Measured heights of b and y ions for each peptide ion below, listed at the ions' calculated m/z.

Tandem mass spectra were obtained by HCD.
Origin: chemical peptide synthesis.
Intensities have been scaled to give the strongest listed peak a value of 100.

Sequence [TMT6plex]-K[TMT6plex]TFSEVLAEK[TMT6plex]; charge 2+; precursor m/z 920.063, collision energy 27
- '376.276','100' = y1+
- '505.318','38' = y2+
- '576.355','58' = y3+
- '587.428','75' = b1+
- '632.389','19' = b7++
- '688.476','23' = b2+
- '689.440','41' = y4+
- '732.429','36' = b9++
- '788.508','23' = y5+
- '1004.583','31' = y7+
- '1051.619','26' = b5+
- '1150.687','31' = b6+
- '1252.699','41' = y9+
- '1263.771','30' = b7+
- '1334.808','27' = b8+
- '1463.851','28' = b9+

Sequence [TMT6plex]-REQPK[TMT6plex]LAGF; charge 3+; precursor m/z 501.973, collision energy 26
- '166.086','97' = y1+
- '223.108','91' = y2+
- '258.161','86' = b2++
- '294.145','26' = y3+
- '322.190','71' = b3++
- '407.229','26' = y4+
- '515.314','23' = b2+
- '549.345','57' = b5++
- '605.887','54' = b6++
- '641.406','100' = b7++
- '669.917','46' = b8++
- '861.540','57' = y6+
- '989.598','43' = y7+

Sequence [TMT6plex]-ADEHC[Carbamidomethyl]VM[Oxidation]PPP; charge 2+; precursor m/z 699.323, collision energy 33
- '116.071','3' = y1+
- '213.123','46' = y2+
- '310.176','100' = y3+
- '416.234','8' = b2+
- '421.687','19' = b5++
- '457.212','8' = y4+
- '471.221','16' = b6++
- '544.739','41' = b7++
- '593.265','4' = b8++
- '682.336','10' = b4+
- '842.366','11' = b5+
- '941.435','18' = b6+
- '1088.470','30' = b7+

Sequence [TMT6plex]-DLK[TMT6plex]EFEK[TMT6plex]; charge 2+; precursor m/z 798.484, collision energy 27
- '345.197','31' = b1+
- '376.276','41' = y1+
- '458.281','10' = b2+
- '472.794','4' = b4++
- '505.318','12' = y2+
- '546.329','2' = b5++
- '569.847','10' = y5++
- '610.850','5' = b6++
- '626.389','100' = y6++
- '652.387','27' = y3+
- '781.429','19' = y4+
- '815.539','23' = b3+
- '944.582','26' = b4+
- '1091.650','9' = b5+
- '1138.687','12' = y5+
- '1220.693','23' = b6+
- '1251.771','15' = y6+

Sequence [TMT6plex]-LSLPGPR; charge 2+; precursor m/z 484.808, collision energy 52
- '175.119','30' = y1+
- '270.169','2' = y5++
- '272.172','9' = y2+
- '329.193','5' = y3+
- '343.254','51' = b1+
- '426.246','32' = y4+
- '430.286','100' = b2+
- '539.330','4' = y5+
- '543.370','26' = b3+
- '626.362','5' = y6+
- '640.423','3' = b4+
- '697.445','3' = b5+

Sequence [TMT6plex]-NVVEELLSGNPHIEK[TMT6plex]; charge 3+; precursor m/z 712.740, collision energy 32
- '344.213','7' = b1+
- '376.276','22' = y1+
- '378.234','21' = y4++
- '426.761','100' = y5++
- '443.282','9' = b2+
- '483.782','3' = y6++
- '505.318','57' = y2+
- '512.293','9' = y7++
- '542.350','12' = b3+
- '555.809','13' = y8++
- '612.351','6' = y9++
- '618.402','68' = y3+
- '668.893','2' = y10++
- '671.393','12' = b4+
- '733.414','2' = y11++
- '755.461','23' = y4+
- '759.909','20' = b12++
- '800.435','35' = b5+
- '816.451','9' = b13++
- '847.470','5' = y13++
- '852.514','38' = y5+
- '880.973','4' = b14++
- '913.519','37' = b6+
- '966.557','2' = y6+
- '1023.578','6' = y7+
- '1026.603','20' = b7+
- '1110.610','10' = y8+
- '1113.635','7' = b8+
- '1170.657','5' = b9+
- '1223.695','2' = y9+
- '1284.700','29' = b10+

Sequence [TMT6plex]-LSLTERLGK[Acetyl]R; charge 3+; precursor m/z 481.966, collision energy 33
- '175.119','71' = y1+
- '258.169','10' = y4++
- '336.219','77' = y5++
- '343.254','28' = b1+
- '400.741','10' = y6++
- '402.246','100' = y3+
- '430.286','90' = b2+
- '465.285','56' = b6++
- '515.330','97' = y4+
- '521.827','11' = b7++
- '543.370','90' = b3+
- '550.337','30' = b8++
- '551.322','41' = y9++
- '635.390','81' = b9++
- '773.461','33' = b5+

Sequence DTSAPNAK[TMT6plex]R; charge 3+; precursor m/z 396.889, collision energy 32
- '175.119','13' = y1+
- '217.082','7' = b2+
- '302.211','3' = y3++
- '359.232','5' = y4++
- '407.758','66' = y5++
- '443.277','28' = y6++
- '486.793','100' = y7++
- '537.317','2' = y8++

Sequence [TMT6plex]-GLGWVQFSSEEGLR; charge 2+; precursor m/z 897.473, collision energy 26
- '175.119','63' = y1+
- '287.192','27' = b1+
- '288.203','4' = y2+
- '345.224','100' = y3+
- '400.276','70' = b2+
- '457.297','34' = b3+
- '474.267','74' = y4+
- '643.377','67' = b4+
- '690.342','16' = y6+
- '742.445','69' = b5+
- '777.374','29' = y7+
- '870.503','49' = b6+
- '924.442','38' = y8+
- '1017.572','32' = b7+
- '1052.501','53' = y9+
- '1104.604','19' = b8+
- '1151.569','47' = y10+
- '1191.636','10' = b9+
- '1320.679','36' = b10+
- '1337.648','18' = y11+
- '1394.670','42' = y12+
- '1449.721','51' = b11+

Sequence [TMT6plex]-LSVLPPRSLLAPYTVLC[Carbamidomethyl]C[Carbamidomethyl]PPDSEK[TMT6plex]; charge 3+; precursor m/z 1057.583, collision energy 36
- '343.254','20' = b1+
- '376.276','37' = y1+
- '402.719','10' = y5++
- '430.286','15' = b2+
- '451.245','47' = y6++
- '505.318','9' = y2+
- '529.355','28' = b3+
- '531.260','5' = y7++
- '592.350','50' = y3+
- '596.884','3' = b9++
- '642.439','41' = b4+
- '653.426','4' = b10++
- '688.945','12' = b11++
- '707.377','12' = y4+
- '737.471','4' = b12++
- '804.430','36' = y5+
- '819.003','9' = b13++
- '869.527','36' = b14++
- '901.483','100' = y6+
- '919.061','24' = b15++
- '975.603','20' = b16++
- '1055.618','8' = b17++
- '1061.513','22' = y7+
- '1135.634','7' = b18++
- '1221.544','21' = y8+
- '1265.156','8' = y20++
- '1334.628','10' = y9+
- '1376.883','14' = b11+

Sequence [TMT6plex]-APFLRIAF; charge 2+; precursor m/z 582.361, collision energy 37
- '166.086','25' = y1+
- '237.123','14' = y2+
- '301.207','80' = b1+
- '398.260','5' = b2+
- '407.760','71' = b5++
- '432.261','2' = y7++
- '464.303','12' = b6++
- '499.821','21' = b7++
- '506.309','6' = y4+
- '545.328','77' = b3+
- '619.393','7' = y5+
- '658.413','23' = b4+
- '766.461','6' = y6+
- '814.514','2' = b5+
- '863.514','100' = y7+

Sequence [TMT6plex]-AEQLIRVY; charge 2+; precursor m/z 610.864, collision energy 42
- '182.081','7' = y1+
- '281.150','4' = y2+
- '301.207','16' = b1+
- '430.250','29' = b2+
- '437.251','7' = y3+
- '470.793','26' = b6++
- '520.327','2' = b7++
- '550.335','5' = y4+
- '558.308','100' = b3+
- '663.419','9' = y5+
- '671.393','87' = b4+
- '784.477','27' = b5+
- '791.477','19' = y6+
- '920.520','12' = y7+

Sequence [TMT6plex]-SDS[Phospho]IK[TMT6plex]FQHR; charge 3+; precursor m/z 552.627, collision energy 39
- '175.119','100' = y1+
- '312.178','11' = y2+
- '317.202','9' = b1+
- '432.229','52' = b2+
- '440.236','10' = y3+
- '472.785','9' = y5++
- '529.327','30' = y6++
- '535.288','5' = b5++
- '587.305','11' = y4+
- '608.823','4' = b6++
- '672.852','8' = b7++